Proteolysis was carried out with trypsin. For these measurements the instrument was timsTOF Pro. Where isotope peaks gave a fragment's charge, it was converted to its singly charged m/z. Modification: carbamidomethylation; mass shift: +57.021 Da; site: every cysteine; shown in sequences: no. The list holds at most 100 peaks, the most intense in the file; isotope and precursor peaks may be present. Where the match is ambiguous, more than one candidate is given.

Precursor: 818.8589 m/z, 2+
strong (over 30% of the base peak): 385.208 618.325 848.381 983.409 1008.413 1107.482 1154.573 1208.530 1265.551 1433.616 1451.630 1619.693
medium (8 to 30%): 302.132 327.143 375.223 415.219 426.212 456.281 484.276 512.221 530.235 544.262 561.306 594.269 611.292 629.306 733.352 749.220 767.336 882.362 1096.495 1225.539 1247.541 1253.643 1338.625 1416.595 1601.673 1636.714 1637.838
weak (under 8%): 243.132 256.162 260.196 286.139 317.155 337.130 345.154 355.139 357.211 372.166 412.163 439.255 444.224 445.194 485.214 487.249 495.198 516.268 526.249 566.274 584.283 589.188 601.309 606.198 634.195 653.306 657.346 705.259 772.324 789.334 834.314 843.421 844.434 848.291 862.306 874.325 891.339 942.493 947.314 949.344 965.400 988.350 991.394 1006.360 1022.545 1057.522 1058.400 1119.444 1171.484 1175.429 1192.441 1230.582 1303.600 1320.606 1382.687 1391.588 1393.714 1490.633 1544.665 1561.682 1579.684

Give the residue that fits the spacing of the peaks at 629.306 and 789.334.
gap=160.028; residue=cysteine (C) with carbamidomethylation; residue mass=160.031

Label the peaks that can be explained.
| m/z | ion |
|---|---|
| 260.196 | y2 +IK |
| 375.223 | y3 +D |
| 561.306 | y4 +W |
| 618.325 | y5 +G |
| 733.352 | y6 +D |
| 848.381 | y7 +D |
| 1008.413 | y8 +C |
| 1107.482 | y9 +V |
| 1208.530 | y10 +T |
| 1265.551 | y11 +G |
| 1451.630 | y12 +W |
| 1579.684 | y13 +Q |
| 372.166 | b3 +GQW |
| 530.235 | b5 +GT |
| 629.306 | b6 +V |
| 789.334 | b7 +C |
| 357.211 | y3-H2O |
| 991.394 | y8-NH3 |
| 1247.541 | y11-H2O |
| 1433.616 | y12-H2O |
| 1561.682 | y13-H2O |
| 355.139 | b3-NH3 |
| 412.163 | b4-NH3 |
| 512.221 | b5-H2O |
| 611.292 | b6-H2O |
| 1058.400 | b10-H2O |
| 601.309 | a6 |
| 1636.714 | prec |
| 327.143 | int(WGT-H2O) |
| 345.154 | int(WGT) |
| 444.224 | int(WGTV) |

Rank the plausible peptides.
{"GQWGTVCDDGWDIK": "almost certain, 99%"}

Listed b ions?
b3, b5, b6 and b7.

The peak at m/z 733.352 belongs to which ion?
The ion observed at m/z 733.352 is y6. It represents the last 6 residues (DGWDIK), charge 1+.

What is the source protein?
CD5 antigen-like (CD5L, O43866), residues 43 to 56.

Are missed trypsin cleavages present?
None present.